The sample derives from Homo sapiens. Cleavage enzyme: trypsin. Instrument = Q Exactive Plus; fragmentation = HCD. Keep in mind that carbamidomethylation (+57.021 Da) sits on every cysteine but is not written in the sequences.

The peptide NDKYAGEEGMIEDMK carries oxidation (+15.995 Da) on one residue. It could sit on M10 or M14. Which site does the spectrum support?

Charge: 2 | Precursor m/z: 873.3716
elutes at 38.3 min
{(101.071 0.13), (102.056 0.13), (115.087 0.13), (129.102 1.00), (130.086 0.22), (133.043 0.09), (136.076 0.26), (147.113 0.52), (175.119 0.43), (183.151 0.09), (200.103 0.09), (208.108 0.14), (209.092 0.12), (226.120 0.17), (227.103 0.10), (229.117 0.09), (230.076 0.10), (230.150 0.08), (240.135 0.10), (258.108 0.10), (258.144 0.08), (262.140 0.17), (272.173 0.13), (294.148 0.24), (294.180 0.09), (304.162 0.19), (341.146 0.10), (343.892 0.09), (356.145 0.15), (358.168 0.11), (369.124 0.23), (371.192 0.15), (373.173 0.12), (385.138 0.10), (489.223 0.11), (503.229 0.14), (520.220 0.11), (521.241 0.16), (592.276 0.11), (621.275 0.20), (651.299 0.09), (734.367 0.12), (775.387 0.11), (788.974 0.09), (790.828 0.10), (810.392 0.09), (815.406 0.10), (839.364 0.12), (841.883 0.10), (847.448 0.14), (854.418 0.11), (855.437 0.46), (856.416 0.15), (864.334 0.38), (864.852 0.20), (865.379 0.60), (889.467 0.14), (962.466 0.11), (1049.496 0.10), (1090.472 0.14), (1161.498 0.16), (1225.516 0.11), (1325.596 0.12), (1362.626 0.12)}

The ion evidence from y2 at 294.148 and y5 at 651.299 matches a modified M14 and not a modification on M10. site: M14 | peptide: NDKYAGEEGMIEDM(ox)K.

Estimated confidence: very high
Marked peaks: 147.11 y1; 294.15 y2; 651.30 y5; 839.36 y7; 1225.52 y11; 230.08 b2; 358.17 b3; 521.24 b4; 592.28 b5; 129.10 y1-H2O; 130.09 y1-NH3; 230.15 y2-CH4SO; 1090.47 y10-CH4SO; 341.15 b3-NH3; 503.23 b4-H2O; 864.85 precursor-NH3 2+; 258.11 internal-AGE; 102.06 immonium E; 136.08 immonium Y